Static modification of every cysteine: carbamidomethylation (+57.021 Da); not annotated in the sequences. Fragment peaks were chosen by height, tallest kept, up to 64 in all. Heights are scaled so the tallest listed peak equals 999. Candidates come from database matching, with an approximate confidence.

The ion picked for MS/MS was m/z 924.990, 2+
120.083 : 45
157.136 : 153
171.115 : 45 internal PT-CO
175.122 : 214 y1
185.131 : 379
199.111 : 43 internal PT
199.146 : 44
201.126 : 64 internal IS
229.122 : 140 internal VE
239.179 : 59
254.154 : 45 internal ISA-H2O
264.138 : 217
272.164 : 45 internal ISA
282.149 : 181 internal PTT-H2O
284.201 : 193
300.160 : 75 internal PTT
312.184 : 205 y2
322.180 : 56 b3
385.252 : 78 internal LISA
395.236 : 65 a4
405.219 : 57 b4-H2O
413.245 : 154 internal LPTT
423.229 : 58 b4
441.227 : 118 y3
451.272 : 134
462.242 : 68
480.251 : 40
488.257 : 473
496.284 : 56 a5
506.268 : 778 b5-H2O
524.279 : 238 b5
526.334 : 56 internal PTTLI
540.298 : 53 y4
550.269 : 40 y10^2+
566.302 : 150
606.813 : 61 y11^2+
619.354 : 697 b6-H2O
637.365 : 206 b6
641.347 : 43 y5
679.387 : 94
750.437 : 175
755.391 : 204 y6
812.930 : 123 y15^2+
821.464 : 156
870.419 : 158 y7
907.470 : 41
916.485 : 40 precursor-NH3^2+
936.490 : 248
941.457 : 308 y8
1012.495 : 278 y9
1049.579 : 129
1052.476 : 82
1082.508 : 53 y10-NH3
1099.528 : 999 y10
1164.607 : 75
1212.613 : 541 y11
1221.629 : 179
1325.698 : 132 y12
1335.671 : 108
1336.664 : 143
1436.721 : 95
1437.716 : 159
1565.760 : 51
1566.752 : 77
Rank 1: Q[-17.0265]LPTTLISAADNTVEHR, 0.75
Measured neutral mass: 1847.965 Da

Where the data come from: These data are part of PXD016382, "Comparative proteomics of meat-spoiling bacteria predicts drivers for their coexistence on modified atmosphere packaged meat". Recorded for this sample: material: bacterial cells; medium: meat simulation medium; time: exponential growth phase. The sample was digested using trypsin. Measured on Q Exactive HF-X (HCD).